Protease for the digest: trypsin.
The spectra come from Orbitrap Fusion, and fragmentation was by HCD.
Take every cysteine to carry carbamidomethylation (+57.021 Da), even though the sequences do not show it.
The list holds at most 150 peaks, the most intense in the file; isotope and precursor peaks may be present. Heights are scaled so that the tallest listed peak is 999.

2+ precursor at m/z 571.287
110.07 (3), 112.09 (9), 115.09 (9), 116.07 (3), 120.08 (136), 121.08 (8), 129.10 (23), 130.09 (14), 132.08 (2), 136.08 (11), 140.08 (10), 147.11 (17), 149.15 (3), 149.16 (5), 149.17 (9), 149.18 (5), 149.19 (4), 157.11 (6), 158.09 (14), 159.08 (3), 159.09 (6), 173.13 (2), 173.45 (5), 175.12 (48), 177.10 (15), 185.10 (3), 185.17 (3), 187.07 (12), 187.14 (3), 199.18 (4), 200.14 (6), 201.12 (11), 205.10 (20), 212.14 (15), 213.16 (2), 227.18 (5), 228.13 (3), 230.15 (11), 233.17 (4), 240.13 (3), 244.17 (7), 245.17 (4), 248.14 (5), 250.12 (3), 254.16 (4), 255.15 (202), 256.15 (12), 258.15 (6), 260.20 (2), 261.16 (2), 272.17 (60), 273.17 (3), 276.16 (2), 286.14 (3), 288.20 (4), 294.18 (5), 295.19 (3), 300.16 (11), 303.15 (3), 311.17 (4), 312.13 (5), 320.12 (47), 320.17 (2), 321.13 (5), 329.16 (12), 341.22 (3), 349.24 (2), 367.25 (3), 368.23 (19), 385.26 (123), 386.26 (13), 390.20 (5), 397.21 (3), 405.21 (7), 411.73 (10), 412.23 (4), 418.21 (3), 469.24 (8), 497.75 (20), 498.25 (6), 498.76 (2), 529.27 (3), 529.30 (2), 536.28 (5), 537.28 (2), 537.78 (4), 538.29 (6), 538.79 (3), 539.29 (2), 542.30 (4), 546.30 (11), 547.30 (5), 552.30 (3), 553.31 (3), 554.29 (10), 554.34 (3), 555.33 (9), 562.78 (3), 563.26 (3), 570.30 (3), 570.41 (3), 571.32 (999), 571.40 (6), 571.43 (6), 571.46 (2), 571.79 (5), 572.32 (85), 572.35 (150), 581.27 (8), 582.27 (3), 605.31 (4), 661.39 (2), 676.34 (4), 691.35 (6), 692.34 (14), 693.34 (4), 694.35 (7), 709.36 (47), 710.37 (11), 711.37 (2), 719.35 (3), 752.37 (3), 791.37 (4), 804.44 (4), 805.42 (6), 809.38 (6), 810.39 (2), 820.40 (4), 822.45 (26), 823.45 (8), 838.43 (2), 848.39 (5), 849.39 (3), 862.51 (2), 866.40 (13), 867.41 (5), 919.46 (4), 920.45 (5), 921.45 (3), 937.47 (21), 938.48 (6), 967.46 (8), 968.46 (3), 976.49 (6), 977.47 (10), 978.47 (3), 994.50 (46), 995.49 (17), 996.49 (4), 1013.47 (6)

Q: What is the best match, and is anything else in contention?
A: FGDIYRNEK (confidence 99%)

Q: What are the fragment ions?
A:
120.08	Imm-F
320.12	b3
709.36	y5
994.50	y8
822.45	y6
129.10	y1-H2O
937.47	y7
497.75	y8²⁺
205.10	b2
147.11	y1
995.49	y8 13C
177.10	a2
130.09	y1-NH3
692.34	y5-NH3
710.37	y5 13C
136.08	Imm-Y
546.30	y4
977.47	y8-NH3
411.73	y6²⁺
112.09	Imm-R-NH3
823.45	y6 13C
121.08	Imm-F 13C
469.24	y7²⁺
938.48	y7 13C
258.15	y2-H2O
498.25	y8²⁺ 13C
805.42	y6-NH3
691.35	y5-H2O
976.49	y8-H2O
920.45	y7-NH3
321.13	b3 13C
390.20	y3
547.30	int. IYRN
996.49	y8 13C2
804.44	y6-H2O
412.23	y6²⁺ 13C
693.34	y5-NH3 13C
919.46	y7-H2O
978.47	y8-NH3 13C
563.26	int. YRNE
562.78	parent-NH3²⁺
529.27	y4-NH3
752.37	b6
921.45	y7-NH3 13C
286.14	int. GDI
711.37	y5 13C2
276.16	y2
498.76	y8²⁺ 13C2

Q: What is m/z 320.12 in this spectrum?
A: m/z 320.12 is identified as b3, representing the first 3 residues (FGD), charge 1+.

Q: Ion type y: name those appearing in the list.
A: y1, y2, y3, y4, y5, y6, y7 and y8.